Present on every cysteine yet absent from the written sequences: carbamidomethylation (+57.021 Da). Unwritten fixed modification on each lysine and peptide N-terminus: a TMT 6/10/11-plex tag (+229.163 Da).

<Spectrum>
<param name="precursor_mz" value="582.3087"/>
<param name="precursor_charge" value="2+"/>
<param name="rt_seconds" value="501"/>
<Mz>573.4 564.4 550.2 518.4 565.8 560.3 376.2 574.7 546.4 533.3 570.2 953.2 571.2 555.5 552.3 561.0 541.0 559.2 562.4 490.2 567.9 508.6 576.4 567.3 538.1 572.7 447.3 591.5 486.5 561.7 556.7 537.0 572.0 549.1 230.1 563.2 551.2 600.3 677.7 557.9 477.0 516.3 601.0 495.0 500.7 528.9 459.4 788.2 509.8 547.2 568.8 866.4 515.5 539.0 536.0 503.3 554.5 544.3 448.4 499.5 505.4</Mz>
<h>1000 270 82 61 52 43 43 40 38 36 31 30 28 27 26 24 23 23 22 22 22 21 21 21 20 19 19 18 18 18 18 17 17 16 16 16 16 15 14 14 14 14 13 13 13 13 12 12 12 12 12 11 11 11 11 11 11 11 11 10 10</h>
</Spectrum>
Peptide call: ELTESEAR (about even)
Measured neutral mass: 1162.603 Da
Annotated peaks: 555.5 b3-H2O

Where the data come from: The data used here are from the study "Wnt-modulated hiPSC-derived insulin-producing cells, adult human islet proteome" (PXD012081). Sample species: Homo sapiens. Proteins were proteolysed with trypsin. Precursors were fragmented using CID; instrument: Orbitrap Fusion. Expect fragment mass errors of up to 0.5 m/z.